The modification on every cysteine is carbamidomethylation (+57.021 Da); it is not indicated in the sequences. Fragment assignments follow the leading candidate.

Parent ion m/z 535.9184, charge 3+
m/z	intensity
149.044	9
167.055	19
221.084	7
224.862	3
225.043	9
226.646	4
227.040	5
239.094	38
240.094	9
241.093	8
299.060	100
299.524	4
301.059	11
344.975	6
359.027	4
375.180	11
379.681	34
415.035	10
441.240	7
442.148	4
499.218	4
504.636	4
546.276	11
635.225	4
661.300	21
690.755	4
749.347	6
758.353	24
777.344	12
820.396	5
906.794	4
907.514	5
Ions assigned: [(379.681, "y6++"), (546.276, "y4"), (661.300, "y5"), (758.353, "y6"), (777.344, "b7")]
Ranking:
1. DDRVSGFAPDGWQR [90%]
Modifications: none
Chemical formula: C69H100N22O23
Error: +0.1 ppm
Intensity explained: 25%
Backbone bonds with an ion: 4 of 13
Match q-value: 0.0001
Species: Caenorhabditis elegans
Measured neutral mass: 1604.733 Da

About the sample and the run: The sample is from Caenorhabditis elegans. Whole-worm lysate pulldown with biotinylated modified RNA baits; TCEP reduction, iodoacetamide alkylation, Lys-C/trypsin digestion, C18 desalting; nano RP-LC (50 cm EASY-Spray C18, 4 h gradient) on Q Exactive, DDA top-15 HCD; MaxQuant, iBAQ. Recorded for this sample: material: whole worm lysate, RNA bait pulldown; time: gravid adult; medium: NGM plates with E. coli HB101. Digestion protease: trypsin. Measured on Q Exactive. Note that fragments of known charge are reported as if singly charged.